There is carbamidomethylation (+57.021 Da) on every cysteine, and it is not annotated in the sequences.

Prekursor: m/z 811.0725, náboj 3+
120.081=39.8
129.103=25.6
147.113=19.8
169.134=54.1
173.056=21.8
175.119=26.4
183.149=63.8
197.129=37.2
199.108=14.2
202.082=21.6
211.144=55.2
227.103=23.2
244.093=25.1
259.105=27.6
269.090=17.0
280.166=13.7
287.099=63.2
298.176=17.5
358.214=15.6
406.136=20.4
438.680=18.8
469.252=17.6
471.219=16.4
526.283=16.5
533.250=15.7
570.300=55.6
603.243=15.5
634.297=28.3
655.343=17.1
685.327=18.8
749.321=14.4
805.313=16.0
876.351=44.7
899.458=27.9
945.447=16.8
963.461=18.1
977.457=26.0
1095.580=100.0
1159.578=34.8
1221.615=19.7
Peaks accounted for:
175.119 y1
533.250 y4
634.297 y5
749.321 y6
963.461 y8
1159.578 y10
202.082 b2
259.105 b3
406.136 b4
805.313 b9
876.351 b10
469.252 y4-CH4SO
570.300 y5-CH4SO
685.327 y6-CH4SO
899.458 y8-CH4SO
945.447 y8-H2O
1095.580 y10-CH4SO
280.166 internal PVT-H2O
298.176 internal PVT
471.219 internal PSGSAA
526.283 internal PVTLD
Likeliest peptide: NSGM(ox)PSGSAAIAVLPVTLDTPM(ox)NR (highly likely, 90%)
PTMs: oxidation on M4 and oxidation on M22
Monoisotopic mass: 2430.1883 Da
Precursor error: +3.0 ppm
Bonds covered: 11 of 23
Organism: Felis catus
Measured neutral mass: 2430.196 Da

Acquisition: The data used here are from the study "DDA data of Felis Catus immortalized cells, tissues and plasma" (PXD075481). Sample species: Felis catus. Tissue homogenized in 8 M urea, reduced (TCEP), alkylated (iodoacetamide), trypsin digested, C18 cleaned; nanoLC DDA on Q Exactive HF, mostly 4 h gradients, three replicate runs per tissue. Recorded for this sample: material: brain tissue; health: healthy. The digesting enzyme was trypsin. The instrument was Q Exactive HF, and the fragmentation method was HCD.